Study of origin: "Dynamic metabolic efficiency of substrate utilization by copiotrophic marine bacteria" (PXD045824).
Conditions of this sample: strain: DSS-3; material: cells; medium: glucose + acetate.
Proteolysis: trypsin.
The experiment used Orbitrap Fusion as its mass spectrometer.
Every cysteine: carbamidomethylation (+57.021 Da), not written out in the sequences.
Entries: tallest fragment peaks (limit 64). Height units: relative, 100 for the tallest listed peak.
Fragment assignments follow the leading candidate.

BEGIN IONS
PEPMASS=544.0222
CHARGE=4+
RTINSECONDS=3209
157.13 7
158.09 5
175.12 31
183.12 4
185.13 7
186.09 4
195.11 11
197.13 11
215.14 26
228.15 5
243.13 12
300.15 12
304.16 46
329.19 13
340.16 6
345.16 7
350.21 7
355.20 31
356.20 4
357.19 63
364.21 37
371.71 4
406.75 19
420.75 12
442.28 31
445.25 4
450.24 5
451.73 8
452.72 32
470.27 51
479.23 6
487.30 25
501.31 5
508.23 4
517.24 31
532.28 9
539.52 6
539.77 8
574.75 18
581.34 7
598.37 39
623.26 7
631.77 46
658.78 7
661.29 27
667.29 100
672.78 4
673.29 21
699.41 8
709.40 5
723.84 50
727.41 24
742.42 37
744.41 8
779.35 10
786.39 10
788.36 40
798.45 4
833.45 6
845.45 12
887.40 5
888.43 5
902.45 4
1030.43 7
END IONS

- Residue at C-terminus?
  R, that is, arginine.

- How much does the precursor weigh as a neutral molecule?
  2172.060 Da, calculated as (m/z − 1.00728) × 4.

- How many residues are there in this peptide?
  18 residues long.

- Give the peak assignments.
  internal IA-CO = 157.13; y1-NH3 = 158.09; y1 = 175.12; internal IA = 185.13; internal AN = 186.09; internal EL-CO = 215.14; b2 = 228.15; internal EL = 243.13; y2 = 304.16; a3 = 329.19; b3-NH3 = 340.16; y8 3+ = 345.16; b6-H2O 2+ = 355.20; b3 = 357.19; b6 2+ = 364.21; b7 2+ = 420.75; a4 = 442.28; y7 2+ = 452.72; b4 = 470.27; y8-H2O 2+ = 508.23; y8 2+ = 517.24; parent-H2O 4+ = 539.52; parent-NH3 4+ = 539.77; y9 2+ = 574.75; b5-NH3 = 581.34; b5 = 598.37; y10-NH3 2+ = 623.26; y10 2+ = 631.77; y11-NH3 2+ = 658.78; y5 = 661.29; y11 2+ = 667.29; a6 = 699.41; b6-H2O = 709.40; y12 2+ = 723.84; b6 = 727.41; y13-H2O 2+ = 779.35; y13 2+ = 788.36; y7-NH3 = 887.40

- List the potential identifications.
  RAELKEIANDESRPMEER
ID confidence: 99%